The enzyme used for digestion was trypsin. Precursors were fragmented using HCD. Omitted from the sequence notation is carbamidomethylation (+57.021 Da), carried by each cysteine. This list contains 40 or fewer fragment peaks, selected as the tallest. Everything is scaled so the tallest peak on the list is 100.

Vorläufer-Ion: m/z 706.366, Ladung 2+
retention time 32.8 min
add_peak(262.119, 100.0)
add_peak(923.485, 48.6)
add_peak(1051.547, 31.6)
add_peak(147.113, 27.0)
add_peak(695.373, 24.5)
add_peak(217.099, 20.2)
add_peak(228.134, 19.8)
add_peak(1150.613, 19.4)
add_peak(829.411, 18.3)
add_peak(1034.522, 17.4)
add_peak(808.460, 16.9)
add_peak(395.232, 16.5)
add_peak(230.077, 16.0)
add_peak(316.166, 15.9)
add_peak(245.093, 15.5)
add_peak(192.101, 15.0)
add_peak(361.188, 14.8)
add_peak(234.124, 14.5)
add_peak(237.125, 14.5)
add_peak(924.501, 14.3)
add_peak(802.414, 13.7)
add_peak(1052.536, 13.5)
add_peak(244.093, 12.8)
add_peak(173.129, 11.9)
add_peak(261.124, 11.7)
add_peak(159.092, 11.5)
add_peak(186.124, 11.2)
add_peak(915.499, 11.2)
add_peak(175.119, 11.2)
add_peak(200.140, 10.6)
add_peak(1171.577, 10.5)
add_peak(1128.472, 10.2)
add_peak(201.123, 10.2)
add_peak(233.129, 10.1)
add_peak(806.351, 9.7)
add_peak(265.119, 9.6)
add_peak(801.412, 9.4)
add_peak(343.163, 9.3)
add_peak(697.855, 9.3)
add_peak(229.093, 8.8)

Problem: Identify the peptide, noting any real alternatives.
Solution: FNVQDISNVTFK 99%

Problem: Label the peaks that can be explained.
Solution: y1 147.113, y3 395.232, y6 695.373, y7 808.460, y8 923.485, y9 1051.547, y10 1150.613, b2 262.119, b3 361.188, y9-NH3 1034.522, b2-NH3 245.093, a2 234.124, parent-NH3++ 697.855, IS-CO internal 173.129, VQ-CO internal 200.140, IS internal 201.123, VQ internal 228.134, QD internal 244.093, VQD internal 343.163

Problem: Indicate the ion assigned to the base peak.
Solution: You are looking at b2 at m/z 262.119, which corresponds to the first 2 residues (FN), charge 1+.

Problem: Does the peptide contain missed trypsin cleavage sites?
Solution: Missed sites: 0.

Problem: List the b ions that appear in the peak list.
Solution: b2 and b3.